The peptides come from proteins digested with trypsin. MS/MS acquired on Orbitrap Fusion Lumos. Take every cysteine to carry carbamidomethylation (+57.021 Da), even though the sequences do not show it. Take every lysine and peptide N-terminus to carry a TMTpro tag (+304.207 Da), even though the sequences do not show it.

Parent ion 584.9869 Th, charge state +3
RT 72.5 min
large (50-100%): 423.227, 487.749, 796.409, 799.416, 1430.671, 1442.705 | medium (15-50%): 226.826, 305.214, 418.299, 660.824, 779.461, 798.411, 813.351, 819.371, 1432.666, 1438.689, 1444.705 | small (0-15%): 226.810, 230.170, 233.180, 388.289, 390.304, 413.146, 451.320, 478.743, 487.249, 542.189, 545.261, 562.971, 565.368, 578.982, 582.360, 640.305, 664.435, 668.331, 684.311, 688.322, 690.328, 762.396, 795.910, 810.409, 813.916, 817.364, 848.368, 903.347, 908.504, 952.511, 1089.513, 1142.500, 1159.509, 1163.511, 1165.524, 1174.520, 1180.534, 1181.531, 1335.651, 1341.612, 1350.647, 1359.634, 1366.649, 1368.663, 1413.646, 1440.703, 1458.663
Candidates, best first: not identified
Observed mass: 1751.939 Da